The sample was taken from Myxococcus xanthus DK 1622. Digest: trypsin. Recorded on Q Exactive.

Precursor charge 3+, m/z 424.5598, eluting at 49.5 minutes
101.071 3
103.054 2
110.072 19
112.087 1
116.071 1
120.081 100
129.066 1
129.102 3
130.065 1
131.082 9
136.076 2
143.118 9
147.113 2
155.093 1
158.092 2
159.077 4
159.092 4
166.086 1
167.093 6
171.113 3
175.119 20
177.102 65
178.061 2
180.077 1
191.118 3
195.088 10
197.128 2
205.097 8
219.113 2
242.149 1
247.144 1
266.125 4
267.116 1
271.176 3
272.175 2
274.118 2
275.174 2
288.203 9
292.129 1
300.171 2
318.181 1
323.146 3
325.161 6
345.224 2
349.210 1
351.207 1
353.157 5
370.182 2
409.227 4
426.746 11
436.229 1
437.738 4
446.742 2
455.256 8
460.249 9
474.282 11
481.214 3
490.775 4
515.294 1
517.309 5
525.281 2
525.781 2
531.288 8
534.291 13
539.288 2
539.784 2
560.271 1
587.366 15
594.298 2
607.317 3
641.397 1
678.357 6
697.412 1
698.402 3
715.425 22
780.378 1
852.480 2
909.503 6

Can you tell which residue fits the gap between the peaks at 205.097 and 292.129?
Between the peaks lies a gap of 87.032, matching serine (S), for which the residue mass is 87.032.

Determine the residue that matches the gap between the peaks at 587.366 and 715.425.
The separation is 128.059, consistent with glutamine (Q) at residue mass 128.059.

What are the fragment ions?
101.071	Q immonium
110.072	H immonium
112.087	R-NH3 immonium
120.081	F immonium
129.066	internal AG
131.082	internal SA-CO
158.092	y1-NH3+
159.077	internal SA
159.092	W immonium
167.093	internal GH-CO
175.119	y1+
177.102	a2+
195.088	internal GH
205.097	b2+
242.149	internal QL
266.125	internal HQ
271.176	y2-NH3+
272.175	internal LW-CO
274.118	b3-H2O+
288.203	y2+
292.129	b3+
300.171	internal LW
323.146	internal GHQ
353.157	internal SAGH
426.746	y6++
436.229	internal GHQL
446.742	y7-NH3++
455.256	y7++
474.282	y3+
490.775	y8++
525.281	y9-H2O++
525.781	y9-NH3++
534.291	y9++
587.366	y4+
698.402	y5-NH3+
715.425	y5+
780.378	b8-H2O+
852.480	y6+
909.503	y7+

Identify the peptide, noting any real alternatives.
GFSAGHQLWIR
Confidence in the match: high
Also possible: none found
Another precursor seems to contribute: GLFAGIDR/2 at m/z 424.74, with b2+ 171.113, b3+ 318.181, y4+ 460.249, y5+ 531.288, y6+ 678.357